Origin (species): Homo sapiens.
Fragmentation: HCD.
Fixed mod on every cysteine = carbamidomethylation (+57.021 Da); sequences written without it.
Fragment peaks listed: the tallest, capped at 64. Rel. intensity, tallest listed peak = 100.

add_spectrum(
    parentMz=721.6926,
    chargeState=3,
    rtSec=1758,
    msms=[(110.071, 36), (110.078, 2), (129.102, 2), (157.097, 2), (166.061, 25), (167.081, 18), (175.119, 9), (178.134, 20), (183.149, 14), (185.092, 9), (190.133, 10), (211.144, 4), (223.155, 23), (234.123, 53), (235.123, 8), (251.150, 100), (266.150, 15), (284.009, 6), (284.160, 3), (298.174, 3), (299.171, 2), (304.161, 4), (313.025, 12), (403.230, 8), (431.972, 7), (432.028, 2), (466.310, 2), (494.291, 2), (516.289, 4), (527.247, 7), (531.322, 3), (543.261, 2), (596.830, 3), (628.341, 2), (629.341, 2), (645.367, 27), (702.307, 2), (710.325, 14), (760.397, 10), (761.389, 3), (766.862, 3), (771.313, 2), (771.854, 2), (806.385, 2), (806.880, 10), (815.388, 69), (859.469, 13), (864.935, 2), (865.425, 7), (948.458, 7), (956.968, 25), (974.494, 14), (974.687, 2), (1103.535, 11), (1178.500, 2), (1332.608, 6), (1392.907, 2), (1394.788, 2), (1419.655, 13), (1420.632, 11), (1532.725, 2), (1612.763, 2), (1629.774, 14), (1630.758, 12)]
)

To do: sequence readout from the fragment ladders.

For the precursor at m/z 721.6926 in charge state 3+, the neutral mass is 2162.056 Da.

y series | from C-terminus | start H2O + H+ (19.018):
y1 175.119: +156.101 = R
y2 304.161: +129.042 = E
y3 403.230: +99.069 = V
y4 531.322: +128.092 = K
y5 645.367: +114.045 = N
y6 760.397: +115.030 = D
y7 859.469: +99.072 = V
y8 974.494: +115.025 = D
y9 1103.535: +129.041 = E
y11 1332.608: +229.073 = maybe D + N; order not shown
y12 1419.655: +87.047 = S
y13 1532.725: +113.070 = L/I
y14 1629.774: +97.049 = P
Between the last y ion and the whole peptide (MH+): 533.29 = a gap (residues unknown)

What the steps support is {533.29}PLS{229.073}EDVDNKVER; they leave the rest open. Each L may be isoleucine.

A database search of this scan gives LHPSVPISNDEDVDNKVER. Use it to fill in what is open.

Gap 533.29 -> LHPSV (533.296)
Gap 229.073 -> ND (229.070)
Whole peptide: calculated 2162.060 Da, measured 2162.056.

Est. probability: 0.99
Fragment assignments: {"110.071": "imm(H)", "157.097": "PS-CO internal", "167.081": "PS-H2O internal", "175.119": "y1", "183.149": "PI-CO internal", "185.092": "PS internal", "211.144": "PI internal", "223.155": "a2", "251.150": "b2", "266.150": "PSV-H2O internal", "284.160": "PSV internal", "298.174": "PIS internal", "304.161": "y2", "403.230": "y3", "516.289": "b5-H2O", "527.247": "PISND internal", "531.322": "y4", "543.261": "y9-H2O²⁺", "628.341": "y5-NH3", "645.367": "y5", "710.325": "y12²⁺", "760.397": "y6", "766.862": "y13²⁺", "806.385": "y14-H2O²⁺", "806.880": "y14-NH3²⁺", "815.388": "y14²⁺", "859.469": "y7", "864.935": "y15²⁺", "948.458": "y17-NH3²⁺", "956.968": "y17²⁺", "974.494": "y8", "1103.535": "y9", "1332.608": "y11", "1419.655": "y12", "1532.725": "y13", "1612.763": "y14-NH3", "1629.774": "y14"}